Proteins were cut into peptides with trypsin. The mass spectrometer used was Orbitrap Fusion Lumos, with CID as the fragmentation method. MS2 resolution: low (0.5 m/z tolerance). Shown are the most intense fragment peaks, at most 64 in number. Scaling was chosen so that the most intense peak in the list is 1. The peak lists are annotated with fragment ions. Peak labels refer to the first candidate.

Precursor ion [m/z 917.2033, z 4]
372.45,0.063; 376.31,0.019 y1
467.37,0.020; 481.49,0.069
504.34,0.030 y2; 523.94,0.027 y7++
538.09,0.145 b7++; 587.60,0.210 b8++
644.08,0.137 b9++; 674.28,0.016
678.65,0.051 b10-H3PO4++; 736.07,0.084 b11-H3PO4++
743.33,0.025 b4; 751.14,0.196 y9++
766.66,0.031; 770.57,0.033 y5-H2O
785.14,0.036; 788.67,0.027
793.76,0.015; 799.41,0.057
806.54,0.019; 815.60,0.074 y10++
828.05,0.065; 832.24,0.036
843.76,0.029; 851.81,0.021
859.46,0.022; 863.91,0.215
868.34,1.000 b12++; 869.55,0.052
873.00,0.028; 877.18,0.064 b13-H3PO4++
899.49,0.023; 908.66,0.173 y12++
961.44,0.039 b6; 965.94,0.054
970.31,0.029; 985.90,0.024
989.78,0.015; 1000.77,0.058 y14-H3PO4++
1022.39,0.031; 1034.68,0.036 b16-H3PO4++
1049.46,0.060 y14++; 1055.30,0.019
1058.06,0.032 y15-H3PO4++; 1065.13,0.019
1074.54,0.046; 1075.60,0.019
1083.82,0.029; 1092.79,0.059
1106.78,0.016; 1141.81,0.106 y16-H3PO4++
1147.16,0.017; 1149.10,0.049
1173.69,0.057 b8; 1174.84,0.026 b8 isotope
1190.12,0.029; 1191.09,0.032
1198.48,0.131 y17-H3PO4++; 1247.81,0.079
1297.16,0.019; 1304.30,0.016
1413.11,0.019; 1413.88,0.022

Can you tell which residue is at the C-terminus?
Lysine, symbol K.

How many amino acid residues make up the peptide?
Number of residues: 25.

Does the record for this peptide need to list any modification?
Yes, it bears a TMT 6/10/11-plex tag on the N-terminus, phosphorylation on S10, phosphorylation on S12, a TMT 6/10/11-plex tag on K18 and a TMT 6/10/11-plex tag on K25.

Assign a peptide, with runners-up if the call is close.
[TMT6plex]-RLEDAFIVIS[Phospho]DS[Phospho]DGEEPK[TMT6plex]EENGLQK[TMT6plex] 99%

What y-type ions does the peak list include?
y1, y2, y7, y9, y10, y12 and y14.

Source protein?
BRCA1-A complex subunit RAP80 (UIMC1, Q96RL1), residues 35 to 59.